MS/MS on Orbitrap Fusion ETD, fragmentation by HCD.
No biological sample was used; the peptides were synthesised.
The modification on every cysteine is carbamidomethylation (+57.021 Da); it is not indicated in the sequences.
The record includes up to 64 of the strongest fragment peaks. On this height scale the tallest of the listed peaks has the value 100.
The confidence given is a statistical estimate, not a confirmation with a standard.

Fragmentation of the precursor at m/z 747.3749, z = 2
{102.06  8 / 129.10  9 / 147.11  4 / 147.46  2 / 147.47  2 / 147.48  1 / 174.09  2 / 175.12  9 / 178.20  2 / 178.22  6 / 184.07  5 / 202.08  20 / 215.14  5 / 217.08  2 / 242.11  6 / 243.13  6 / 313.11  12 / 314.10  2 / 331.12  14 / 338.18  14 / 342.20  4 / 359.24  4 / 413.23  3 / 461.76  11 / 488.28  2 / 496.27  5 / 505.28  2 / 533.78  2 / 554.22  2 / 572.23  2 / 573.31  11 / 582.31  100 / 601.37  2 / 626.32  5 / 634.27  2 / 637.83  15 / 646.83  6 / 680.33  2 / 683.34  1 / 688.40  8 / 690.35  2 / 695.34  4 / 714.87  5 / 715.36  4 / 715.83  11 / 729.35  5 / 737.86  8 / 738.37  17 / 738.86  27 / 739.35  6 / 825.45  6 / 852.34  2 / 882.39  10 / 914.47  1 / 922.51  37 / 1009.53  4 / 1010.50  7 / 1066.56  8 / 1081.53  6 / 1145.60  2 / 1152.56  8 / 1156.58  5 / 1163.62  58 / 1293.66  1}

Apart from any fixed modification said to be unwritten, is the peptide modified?
No, none to report.

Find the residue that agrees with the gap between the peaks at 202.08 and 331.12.
Between the peaks lies a gap of 129.04, matching glutamate (E), for which the residue mass is 129.04.

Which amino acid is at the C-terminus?
R (arginine).

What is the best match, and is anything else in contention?
NSEPGSPHSLEALR (99%)

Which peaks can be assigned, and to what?
y1 175.12
y3 359.24
y4 488.28
y5 601.37
y6 688.40
y7 825.45
y7^2 413.23
y8 922.51
y8^2 461.76
y9^2 505.28
y10 1066.56
y10^2 533.78
y11 1163.62
y11^2 582.31
y12^2 646.83
y13^2 690.35
b2 202.08
b3 331.12
b6 572.23
y9-H2O^2 496.27
y11-H2O 1145.60
y11-H2O^2 573.31
y12-H2O^2 637.83
b2-H2O 184.07
b3-H2O 313.11
b3-NH3 314.10
b6-H2O 554.22
a2 174.09
precursor-H2O^2 738.37
precursor-NH3^2 738.86
LE-CO internal 215.14
SE internal 217.08
PGS internal 242.11
LE internal 243.13
HSL internal 338.18
imm E 102.06
precursor-NH3^2 M+1 739.35

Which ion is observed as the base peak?
m/z 582.31, ion y11^2, the last 11 residues (PGSPHSLEALR), charge 2+.